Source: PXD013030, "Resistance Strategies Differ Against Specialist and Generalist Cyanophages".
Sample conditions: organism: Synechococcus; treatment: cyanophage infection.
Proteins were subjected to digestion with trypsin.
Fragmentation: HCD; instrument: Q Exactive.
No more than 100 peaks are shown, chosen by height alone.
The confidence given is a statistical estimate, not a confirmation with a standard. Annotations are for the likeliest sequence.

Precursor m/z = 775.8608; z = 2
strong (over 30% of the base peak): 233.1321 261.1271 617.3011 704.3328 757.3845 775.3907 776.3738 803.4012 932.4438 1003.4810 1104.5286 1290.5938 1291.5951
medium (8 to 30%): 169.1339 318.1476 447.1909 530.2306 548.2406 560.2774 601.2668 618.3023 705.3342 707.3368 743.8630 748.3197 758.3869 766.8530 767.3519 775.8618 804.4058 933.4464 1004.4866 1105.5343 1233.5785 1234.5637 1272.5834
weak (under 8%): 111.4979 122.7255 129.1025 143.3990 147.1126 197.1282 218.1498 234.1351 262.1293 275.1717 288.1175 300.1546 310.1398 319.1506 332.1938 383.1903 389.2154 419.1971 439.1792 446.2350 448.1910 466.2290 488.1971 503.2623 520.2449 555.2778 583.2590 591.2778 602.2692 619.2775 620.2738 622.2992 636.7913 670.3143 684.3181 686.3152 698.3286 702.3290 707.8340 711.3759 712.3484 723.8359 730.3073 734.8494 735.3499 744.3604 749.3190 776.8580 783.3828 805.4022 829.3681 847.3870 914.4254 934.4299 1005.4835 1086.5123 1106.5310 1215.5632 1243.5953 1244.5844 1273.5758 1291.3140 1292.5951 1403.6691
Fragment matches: 147.1126 = y1 +K | 218.1498 = y2 +A | 275.1717 = y3 +G | 332.1938 = y4 +G | 389.2154 = y5 +G | 446.2350 = y6 +G | 503.2623 = y7 +G | 560.2774 = y8 +G | 617.3011 = y9 +G | 704.3328 = y10 +S | 803.4012 = y11 +V | 932.4438 = y12 +E | 1003.4810 = y13 +A | 1104.5286 = y14 +T | 1233.5785 = y15 +E | 1290.5938 = y16 +G | 1403.6691 = y17 +L | 261.1271 = b2 +M[Oxidation]L | 318.1476 = b3 +G | 447.1909 = b4 +E | 548.2406 = b5 +T | 619.2775 = b6 +A | 748.3197 = b7 +E | 847.3870 = b8 +V | 934.4299 = b9 +S | 129.1025 = y1-H2O | 686.3152 = y10-H2O | 914.4254 = y12-H2O | 1086.5123 = y14-H2O | 1215.5632 = y15-H2O | 1272.5834 = y16-H2O | 636.7913 = y16-H2O(2+) | 197.1282 = b2-CH4SO | 383.1903 = b4-CH4SO | 530.2306 = b5-H2O | 555.2778 = b6-CH4SO | 601.2668 = b6-H2O | 684.3181 = b7-CH4SO | 730.3073 = b7-H2O | 829.3681 = b8-H2O | 233.1321 = a2 | 419.1971 = a4 | 520.2449 = a5 | 591.2778 = a6 | 743.8630 = prec-CH4SO(2+) | 766.8530 = prec-H2O(2+) | 775.8618 = prec(2+) | 288.1175 = internal GET | 300.1546 = internal LGE | 234.1351 = a2 13C | 262.1293 = b2 13C | 319.1506 = b3 13C | 448.1910 = b4 13C | 602.2692 = b6-H2O 13C | 618.3023 = y9 13C | 705.3342 = y10 13C | 744.3604 = prec-CH4SO(2+) 13C | 749.3190 = b7 13C | 767.3519 = prec-H2O(2+) 13C | 804.4058 = y11 13C | 805.4022 = y11 13C2 | 933.4464 = y12 13C | 1004.4866 = y13 13C | 1005.4835 = y13 13C2 | 1105.5343 = y14 13C | 1106.5310 = y14 13C2 | 1273.5758 = y16-H2O 13C | 1291.5951 = y16 13C | 1292.5951 = y16 13C2
What it could be:
* M[Oxidation]LGETAEVSGGGGGGGAK - confident, 99%
PTMs: oxidation on M1; Precursor mass error: +1.8 ppm; Explained intensity: 76%; Cleavages seen: 17 of 17; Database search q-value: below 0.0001; Order not fixed by the main ion series: none